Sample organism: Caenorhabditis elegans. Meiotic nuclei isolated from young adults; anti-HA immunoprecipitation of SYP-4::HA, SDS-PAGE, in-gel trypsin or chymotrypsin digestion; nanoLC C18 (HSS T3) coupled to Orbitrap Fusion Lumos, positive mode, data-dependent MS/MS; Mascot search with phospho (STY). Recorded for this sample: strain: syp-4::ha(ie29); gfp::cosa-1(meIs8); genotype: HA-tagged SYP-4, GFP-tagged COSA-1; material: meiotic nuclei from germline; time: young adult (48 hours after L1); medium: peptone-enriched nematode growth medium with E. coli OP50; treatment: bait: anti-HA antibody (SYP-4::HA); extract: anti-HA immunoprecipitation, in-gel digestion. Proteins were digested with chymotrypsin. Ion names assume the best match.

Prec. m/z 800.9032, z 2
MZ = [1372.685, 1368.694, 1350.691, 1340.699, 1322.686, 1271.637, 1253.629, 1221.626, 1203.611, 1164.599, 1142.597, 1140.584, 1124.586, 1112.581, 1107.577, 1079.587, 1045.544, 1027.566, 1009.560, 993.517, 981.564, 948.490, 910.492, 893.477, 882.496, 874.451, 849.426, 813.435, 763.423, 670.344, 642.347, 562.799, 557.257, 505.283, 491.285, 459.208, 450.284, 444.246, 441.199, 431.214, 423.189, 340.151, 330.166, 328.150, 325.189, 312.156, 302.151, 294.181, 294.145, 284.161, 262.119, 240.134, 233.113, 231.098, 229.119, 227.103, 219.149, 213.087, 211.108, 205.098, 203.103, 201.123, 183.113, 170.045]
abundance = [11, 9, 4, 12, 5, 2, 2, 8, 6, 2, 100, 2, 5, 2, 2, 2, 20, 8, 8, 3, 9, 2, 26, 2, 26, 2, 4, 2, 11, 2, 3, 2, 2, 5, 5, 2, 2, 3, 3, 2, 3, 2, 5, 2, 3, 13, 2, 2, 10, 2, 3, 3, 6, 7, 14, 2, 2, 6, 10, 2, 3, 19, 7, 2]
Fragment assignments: 233.113 is y2 | 849.426 is y8 | 948.490 is y9 | 1045.544 is y10 | 1142.597 is y11 | 1271.637 is y12 | 1372.685 is y13 | 229.119 is b2 | 330.166 is b3 | 459.208 is b4 | 1107.577 is b10 | 1164.599 is b11 | 1221.626 is b12 | 1368.694 is b13 | 1124.586 is y11-H2O | 562.799 is y11-H2O++ | 1253.629 is y12-H2O | 211.108 is b2-H2O | 312.156 is b3-H2O | 441.199 is b4-H2O | 1203.611 is b12-H2O | 1350.691 is b13-H2O | 201.123 is a2 | 431.214 is a4 | 1079.587 is a10 | 1340.699 is a13 | 203.103 is internal TE-CO | 205.098 is internal GF | 213.087 is internal TE-H2O | 227.103 is internal EP | 231.098 is internal TE | 262.119 is internal GGF | 294.181 is internal PPV | 328.150 is internal TEP | 450.284 is internal PPVR
Possible identities:
1) EVTEPPVRQAGGFVD (prob. 0.99)
Modified residues: none; Formula: C70H109N19O24; Calculated mass: 1599.7893 Da; Precursor mass error: +1.6 ppm; Share of listed intensity explained: 64%; Bonds covered: 10 of 14; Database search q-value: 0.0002; Protein: Electron transfer flavoprotein subunit beta (etfb-1, Q9TXI4); Organism: Caenorhabditis elegans; Measured neutral mass: 1599.792 Da; Peptide ends: one end was not made by the enzyme